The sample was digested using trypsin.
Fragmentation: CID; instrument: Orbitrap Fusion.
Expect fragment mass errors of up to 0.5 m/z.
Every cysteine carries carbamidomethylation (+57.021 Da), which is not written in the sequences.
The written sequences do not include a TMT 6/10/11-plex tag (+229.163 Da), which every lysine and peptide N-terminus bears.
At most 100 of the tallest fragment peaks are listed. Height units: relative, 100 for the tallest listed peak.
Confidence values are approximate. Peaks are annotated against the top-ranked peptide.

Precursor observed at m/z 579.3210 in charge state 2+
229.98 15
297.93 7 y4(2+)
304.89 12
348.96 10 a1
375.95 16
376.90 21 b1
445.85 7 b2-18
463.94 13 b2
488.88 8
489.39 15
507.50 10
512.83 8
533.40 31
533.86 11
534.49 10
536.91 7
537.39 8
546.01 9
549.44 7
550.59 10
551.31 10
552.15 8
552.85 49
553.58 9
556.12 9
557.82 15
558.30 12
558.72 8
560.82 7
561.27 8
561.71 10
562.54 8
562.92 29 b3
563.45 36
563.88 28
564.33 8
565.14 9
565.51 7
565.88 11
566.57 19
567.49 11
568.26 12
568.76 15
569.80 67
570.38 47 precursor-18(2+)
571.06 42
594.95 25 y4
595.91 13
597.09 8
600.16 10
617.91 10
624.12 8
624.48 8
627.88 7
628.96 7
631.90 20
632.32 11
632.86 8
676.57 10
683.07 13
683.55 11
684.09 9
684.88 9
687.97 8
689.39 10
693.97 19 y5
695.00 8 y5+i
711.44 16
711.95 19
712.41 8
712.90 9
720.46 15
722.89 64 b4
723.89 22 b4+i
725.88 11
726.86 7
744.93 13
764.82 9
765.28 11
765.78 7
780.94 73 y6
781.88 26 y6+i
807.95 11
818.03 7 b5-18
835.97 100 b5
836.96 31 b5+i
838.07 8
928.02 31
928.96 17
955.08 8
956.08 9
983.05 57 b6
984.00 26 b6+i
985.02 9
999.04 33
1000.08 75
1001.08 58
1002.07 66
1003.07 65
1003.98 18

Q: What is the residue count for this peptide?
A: Its length is 7 residues.

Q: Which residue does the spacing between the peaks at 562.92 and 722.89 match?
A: For a gap of 159.97, the match is cysteine (C) with carbamidomethylation, with residue mass 160.03.

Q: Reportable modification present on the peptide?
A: None.

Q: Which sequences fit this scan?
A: FSVCLFR - 95%

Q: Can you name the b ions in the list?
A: b1, b2, b3, b4, b5 and b6.